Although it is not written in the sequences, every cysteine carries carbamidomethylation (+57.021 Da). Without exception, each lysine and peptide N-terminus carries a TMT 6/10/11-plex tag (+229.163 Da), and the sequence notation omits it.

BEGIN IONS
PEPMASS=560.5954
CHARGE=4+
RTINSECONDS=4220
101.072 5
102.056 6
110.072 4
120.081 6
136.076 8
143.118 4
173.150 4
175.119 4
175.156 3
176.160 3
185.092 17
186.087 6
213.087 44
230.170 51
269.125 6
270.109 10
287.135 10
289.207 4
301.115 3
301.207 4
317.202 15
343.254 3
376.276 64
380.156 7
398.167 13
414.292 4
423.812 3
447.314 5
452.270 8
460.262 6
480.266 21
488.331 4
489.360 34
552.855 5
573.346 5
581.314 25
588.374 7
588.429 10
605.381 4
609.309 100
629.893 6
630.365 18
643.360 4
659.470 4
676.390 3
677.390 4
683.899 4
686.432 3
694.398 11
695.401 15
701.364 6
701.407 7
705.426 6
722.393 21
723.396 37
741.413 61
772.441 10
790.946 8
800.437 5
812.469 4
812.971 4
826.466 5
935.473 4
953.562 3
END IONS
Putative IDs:
1. TELLQRPGIEDVAVLK, probability 99%
Mods: only the fixed ones | Molecular formula: C95[13C]8H177N23[15N]2O29 | Matched intensity: 34% | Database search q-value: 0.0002 | Protein: Early endosome antigen 1 (Eea1, Q8BL66) | Order not fixed by the main ion series: T1-E2, Q5-E10
Peak annotations: [(376.28, "y_1 +K"), (489.36, "y_2 +L"), (588.43, "y_3 +V"), (659.47, "y_4 +A"), (460.26, "b_2 +TE"), (573.35, "b_3 +L"), (686.43, "b_4 +L"), (683.90, "b_10^2"), (741.41, "b_11^2 +D"), (790.95, "b_12^2 +V"), (826.47, "b_13^2 +A"), (953.56, "b_6-17"), (101.07, "imm(Q)"), (102.06, "imm(E)"), (230.17, "cleaved tag")]

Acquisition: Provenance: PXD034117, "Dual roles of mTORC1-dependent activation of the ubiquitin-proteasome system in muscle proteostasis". The sample material stems from Mus musculus. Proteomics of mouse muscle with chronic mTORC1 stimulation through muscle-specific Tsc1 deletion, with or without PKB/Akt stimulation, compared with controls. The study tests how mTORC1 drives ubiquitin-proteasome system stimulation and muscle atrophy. Sample conditions: material: skeletal muscle. Enzyme: trypsin. Source instrument: Q Exactive HF.